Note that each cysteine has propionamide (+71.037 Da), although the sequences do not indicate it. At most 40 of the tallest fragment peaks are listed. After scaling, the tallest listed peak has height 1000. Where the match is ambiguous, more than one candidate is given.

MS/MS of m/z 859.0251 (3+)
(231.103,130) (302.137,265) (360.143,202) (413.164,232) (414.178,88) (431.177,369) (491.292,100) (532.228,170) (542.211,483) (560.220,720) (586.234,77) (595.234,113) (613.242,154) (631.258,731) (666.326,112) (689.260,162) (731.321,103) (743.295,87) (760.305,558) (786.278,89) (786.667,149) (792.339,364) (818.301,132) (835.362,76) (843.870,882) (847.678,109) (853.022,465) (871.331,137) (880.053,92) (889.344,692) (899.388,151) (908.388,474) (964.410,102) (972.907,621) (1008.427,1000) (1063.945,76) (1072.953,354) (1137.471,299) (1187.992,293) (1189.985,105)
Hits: {"AETEEAEEPEEDGEEHVCVSASK": "90%"}
Modified residues: only the fixed ones | Bond coverage: 7 of 22 | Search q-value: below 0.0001 | Neutral mass: 2574.053 Da
Explained peaks: {"1008.43": "y18^2", "843.87": "y15^2", "631.26": "b6", "560.22": "b5", "889.34": "b8", "972.91": "y17^2", "760.31": "b7", "542.21": "b5-H2O", "908.39": "y16^2", "853.02": "precursor-H2O^3", "431.18": "b4", "1072.95": "y19^2", "1137.47": "y20^2", "1187.99": "y21^2", "302.14": "b3", "413.16": "b4-H2O", "360.14": "int(ETE)", "532.23": "a5", "613.24": "b6-H2O", "899.39": "y16-H2O^2", "871.33": "b8-H2O", "835.36": "y15-NH3^2", "1063.95": "y19-H2O^2"}

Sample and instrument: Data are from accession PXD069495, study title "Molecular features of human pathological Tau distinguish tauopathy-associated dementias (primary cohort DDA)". In terms of species, the sample is from Homo sapiens. Pathological Tau was isolated from post-mortem brains of people with different tauopathies (Alzheimer disease, familial AD, chronic traumatic encephalopathy, corticobasal degeneration, Pick's disease, progressive supranuclear palsy, dementia with Lewy bodies) and healthy controls to map disease-specific post-translational modifications. This subset holds data-dependent acquisition runs of sarkosyl-insoluble Tau fractions from Alzheimer disease and chronic traumatic encephalopathy cases. Experimental condition: material: cerebral cortex; clinical group: chronic traumatic encephalopathy; extract: sarkosyl-insoluble fraction. The proteins were cleaved with trypsin. What were the spectra measured on? timsTOF Pro.